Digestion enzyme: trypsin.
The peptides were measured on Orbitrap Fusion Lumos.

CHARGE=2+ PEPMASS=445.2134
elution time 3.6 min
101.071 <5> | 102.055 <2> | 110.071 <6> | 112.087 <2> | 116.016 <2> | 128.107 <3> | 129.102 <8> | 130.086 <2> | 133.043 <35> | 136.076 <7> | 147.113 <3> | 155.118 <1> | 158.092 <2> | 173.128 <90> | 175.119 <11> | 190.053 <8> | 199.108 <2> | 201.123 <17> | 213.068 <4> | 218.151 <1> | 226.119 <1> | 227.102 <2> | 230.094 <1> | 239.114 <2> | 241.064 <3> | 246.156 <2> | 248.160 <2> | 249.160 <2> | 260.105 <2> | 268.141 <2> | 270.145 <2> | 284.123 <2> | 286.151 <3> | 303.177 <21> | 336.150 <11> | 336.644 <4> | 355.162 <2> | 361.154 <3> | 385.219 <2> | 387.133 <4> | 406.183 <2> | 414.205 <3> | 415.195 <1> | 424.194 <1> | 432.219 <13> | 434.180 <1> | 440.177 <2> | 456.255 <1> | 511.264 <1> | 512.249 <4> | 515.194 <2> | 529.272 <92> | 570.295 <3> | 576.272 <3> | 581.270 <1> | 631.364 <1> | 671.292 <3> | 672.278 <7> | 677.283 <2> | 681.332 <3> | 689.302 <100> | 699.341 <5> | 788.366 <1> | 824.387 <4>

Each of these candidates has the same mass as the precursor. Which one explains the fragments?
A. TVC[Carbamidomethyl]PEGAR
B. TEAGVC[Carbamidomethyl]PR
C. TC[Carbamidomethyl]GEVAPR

Candidate A, TVC[Carbamidomethyl]PEGAR. Count of matched b and y ions: 9 for A, 2 for B and 2 for C.

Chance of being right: 0.99
What each peak is: 102.055 imm E, 112.087 imm R-NH3, 133.043 imm C(cam), 158.092 y1-NH3+, 173.128 a2+, 175.119 y1+, 199.108 PE-CO internal, 201.123 b2+, 227.102 PE internal, 246.156 y2+, 260.105 VC[Carbamidomethyl] internal, 284.123 PEG internal, 286.151 y3-NH3+, 303.177 y3+, 336.150 y6-H2O++, 336.644 y6-NH3++, 355.162 PEGA internal, 361.154 b3+, 387.133 C[Carbamidomethyl]PE internal, 414.205 y4-H2O+, 415.195 y4-NH3+, 432.219 y4+, 511.264 y5-H2O+, 512.249 y5-NH3+, 529.272 y5+, 671.292 y6-H2O+, 672.278 y6-NH3+, 689.302 y6+, 788.366 y7+